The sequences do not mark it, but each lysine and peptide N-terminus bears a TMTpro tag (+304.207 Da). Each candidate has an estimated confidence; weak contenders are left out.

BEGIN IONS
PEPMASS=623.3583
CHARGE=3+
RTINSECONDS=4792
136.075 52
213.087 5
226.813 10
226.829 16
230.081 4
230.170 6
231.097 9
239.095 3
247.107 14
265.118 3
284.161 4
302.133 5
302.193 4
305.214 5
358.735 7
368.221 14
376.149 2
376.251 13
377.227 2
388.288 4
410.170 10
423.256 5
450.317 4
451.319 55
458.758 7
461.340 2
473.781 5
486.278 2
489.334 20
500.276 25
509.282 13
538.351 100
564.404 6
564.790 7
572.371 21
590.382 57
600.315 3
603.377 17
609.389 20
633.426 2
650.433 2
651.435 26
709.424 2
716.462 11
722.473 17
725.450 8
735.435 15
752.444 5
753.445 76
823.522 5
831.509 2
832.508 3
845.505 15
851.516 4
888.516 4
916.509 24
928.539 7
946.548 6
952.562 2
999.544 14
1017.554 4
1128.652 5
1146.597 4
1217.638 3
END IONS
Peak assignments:
136.075  imm. Y
213.087  internal TE-H2O
231.097  internal TE
247.107  internal TY-H2O
265.118  internal TY
302.133  internal TEA
305.214  whole tag
376.251  b1
451.319  y1
461.340  a2
489.334  b2
538.351  y2
572.371  b3-H2O
590.382  b3
633.426  y3-H2O
651.435  y3
722.473  y4
725.450  a4
735.435  b4-H2O
753.445  b4
851.516  y5
888.516  a5
916.509  b5
952.562  y6
999.544  b6-H2O
1017.554  b6
1146.597  b7
1217.638  b8
Assignment: ALTYYTEALSK
Est. probability: 99%
PTMs: only the fixed ones
Molecular formula: C74[13C]14H140N14[15N]4O25
Theoretical neutral mass: 1867.0588 Da
Error: -3.1 ppm
Share of listed intensity explained: 68%
Bond coverage: 10 of 10
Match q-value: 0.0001
Source protein: Adventurous gliding motility protein U (Bd2374, Q6MKL4)
Location: 88-98
Protein's organism: Bdellovibrio bacteriovorus
Precursor neutral mass: 1867.053 Da
Order not fixed by the main ion series: none
Likely co-fragmented peptide: INALETVTIASK/3 at m/z 623.38, with b3 603.377, y3 609.389, b4 716.462, y5 823.522, b5 845.505, b6 946.548

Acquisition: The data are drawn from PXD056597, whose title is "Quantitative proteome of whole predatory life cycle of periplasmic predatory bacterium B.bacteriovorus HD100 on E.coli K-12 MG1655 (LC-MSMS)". Source species: Bdellovibrio bacteriovorus HD100. Sample conditions: strain: HD100 and K-12 MG1655; material: cell pellet; genotype: wild type; medium: Ca/HEPES buffer. The protease here was trypsin. The mass spectrometer used for acquisition was Orbitrap Fusion Lumos.